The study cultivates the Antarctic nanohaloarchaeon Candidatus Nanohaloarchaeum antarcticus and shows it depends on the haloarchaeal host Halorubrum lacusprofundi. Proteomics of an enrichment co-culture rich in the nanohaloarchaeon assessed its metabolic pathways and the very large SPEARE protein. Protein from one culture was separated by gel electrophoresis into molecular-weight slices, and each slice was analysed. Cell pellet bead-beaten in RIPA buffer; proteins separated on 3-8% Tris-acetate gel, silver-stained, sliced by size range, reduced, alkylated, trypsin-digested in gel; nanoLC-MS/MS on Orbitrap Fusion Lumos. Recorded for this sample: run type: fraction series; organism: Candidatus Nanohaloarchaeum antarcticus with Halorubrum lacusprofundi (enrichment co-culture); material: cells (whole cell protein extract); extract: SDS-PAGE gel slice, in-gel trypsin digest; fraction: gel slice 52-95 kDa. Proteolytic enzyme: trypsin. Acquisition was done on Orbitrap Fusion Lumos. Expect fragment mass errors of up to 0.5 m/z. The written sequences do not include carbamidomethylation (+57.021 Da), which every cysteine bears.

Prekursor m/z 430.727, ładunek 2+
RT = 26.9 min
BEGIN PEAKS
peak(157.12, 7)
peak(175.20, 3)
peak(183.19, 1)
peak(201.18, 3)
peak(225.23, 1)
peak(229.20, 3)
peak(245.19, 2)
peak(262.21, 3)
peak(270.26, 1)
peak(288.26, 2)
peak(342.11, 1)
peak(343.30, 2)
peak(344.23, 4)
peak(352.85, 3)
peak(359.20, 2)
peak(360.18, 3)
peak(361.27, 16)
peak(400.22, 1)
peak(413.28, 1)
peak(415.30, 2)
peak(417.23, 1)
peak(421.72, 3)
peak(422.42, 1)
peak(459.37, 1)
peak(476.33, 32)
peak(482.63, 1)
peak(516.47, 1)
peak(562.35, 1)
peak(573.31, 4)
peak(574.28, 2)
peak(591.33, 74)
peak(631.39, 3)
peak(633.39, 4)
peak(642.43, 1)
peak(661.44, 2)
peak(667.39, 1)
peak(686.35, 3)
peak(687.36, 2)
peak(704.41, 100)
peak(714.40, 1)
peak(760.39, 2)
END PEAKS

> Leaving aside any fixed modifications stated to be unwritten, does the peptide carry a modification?
No, there is none to report.

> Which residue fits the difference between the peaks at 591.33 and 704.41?
The residue mass of leucine or isoleucine (L/I) is 113.08, which matches the gap of 113.08.

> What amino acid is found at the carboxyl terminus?
The residue is arginine (R).

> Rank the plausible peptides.
GVLDDVSR
Estimated confidence: confident
Next best: none in contention

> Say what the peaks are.
ion	m/z
y6	704.41
y5	591.33
y4	476.33
y3	361.27
y3-NH3	344.23
y5-H2O	573.31
y6^2+	352.85
y2	262.21
y1	175.20
parent-H2O^2+	421.72